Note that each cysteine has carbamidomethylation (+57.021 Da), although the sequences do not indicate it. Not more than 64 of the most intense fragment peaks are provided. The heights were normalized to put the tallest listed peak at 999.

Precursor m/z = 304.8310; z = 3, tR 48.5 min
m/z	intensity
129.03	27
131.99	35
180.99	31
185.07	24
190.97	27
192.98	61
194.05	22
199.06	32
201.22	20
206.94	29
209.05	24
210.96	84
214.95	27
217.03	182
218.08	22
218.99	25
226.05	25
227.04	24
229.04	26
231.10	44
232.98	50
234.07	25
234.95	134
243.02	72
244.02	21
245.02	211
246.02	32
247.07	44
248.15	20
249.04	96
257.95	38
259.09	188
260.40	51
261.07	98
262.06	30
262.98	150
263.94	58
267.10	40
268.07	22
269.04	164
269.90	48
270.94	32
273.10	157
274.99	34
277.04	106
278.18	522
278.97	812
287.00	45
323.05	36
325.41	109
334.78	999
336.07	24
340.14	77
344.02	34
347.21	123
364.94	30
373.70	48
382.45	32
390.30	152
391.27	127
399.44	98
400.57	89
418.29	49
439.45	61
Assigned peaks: 334.78 y6++, 278.18 y5++, 245.02 b2, 217.03 a2, 269.04 y2, 234.95 y4++, 399.44 y7++, 131.99 y1
Top hit: DELSKAHI (0.99)
Modifications: none
Error: -0.1 ppm
Intensity explained: 38%
Bond coverage: 6 of 7
Protein: Ran GTPase-activating protein 1 (rna1, P41391)
Location: 379-386

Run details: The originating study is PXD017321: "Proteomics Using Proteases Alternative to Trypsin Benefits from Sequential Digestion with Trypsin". The origin of the sample is Schizosaccharomyces pombe OY26. Sample conditions: strain: oy26; material: whole cell lysate; extract: in-gel digest with AspN. The proteins were cleaved with Asp-N. The mass spectrometer used was LTQ Orbitrap Elite, with CID as the fragmentation method. Fragment masses are of low resolution, good to about 0.5 m/z.